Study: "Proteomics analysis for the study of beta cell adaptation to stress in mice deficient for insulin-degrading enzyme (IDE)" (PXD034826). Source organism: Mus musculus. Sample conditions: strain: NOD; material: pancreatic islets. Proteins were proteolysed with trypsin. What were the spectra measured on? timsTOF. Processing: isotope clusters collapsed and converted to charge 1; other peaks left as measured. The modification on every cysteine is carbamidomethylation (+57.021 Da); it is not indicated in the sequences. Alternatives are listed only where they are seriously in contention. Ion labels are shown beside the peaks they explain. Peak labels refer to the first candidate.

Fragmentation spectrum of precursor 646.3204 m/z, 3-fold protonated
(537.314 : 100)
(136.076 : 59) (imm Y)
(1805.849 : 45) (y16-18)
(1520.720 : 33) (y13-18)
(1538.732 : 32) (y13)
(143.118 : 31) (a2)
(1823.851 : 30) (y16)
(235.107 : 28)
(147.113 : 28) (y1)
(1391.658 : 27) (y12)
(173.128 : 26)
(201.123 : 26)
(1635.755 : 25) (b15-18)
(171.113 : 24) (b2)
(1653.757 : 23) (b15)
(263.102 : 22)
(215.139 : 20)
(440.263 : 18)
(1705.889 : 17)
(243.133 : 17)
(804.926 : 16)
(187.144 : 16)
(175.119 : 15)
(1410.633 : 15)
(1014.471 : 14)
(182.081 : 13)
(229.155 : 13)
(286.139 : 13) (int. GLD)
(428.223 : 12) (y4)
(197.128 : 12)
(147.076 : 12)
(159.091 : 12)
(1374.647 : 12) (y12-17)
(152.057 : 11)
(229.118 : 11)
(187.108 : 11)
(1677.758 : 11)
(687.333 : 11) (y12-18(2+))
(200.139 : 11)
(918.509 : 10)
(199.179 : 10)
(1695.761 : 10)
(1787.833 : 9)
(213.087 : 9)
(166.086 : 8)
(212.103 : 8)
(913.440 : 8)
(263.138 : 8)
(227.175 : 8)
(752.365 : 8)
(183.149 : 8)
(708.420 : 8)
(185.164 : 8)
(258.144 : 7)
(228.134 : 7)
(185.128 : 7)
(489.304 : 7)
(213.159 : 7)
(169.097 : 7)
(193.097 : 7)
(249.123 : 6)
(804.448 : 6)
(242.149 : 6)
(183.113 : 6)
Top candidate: LGLDFPNLPYLIDGSHK plus a calcium ion in place of two protons (+37.947 Da), site not determined
Chance of being right: 35%
Could also be: none found
Precursor neutral mass: 1935.939 Da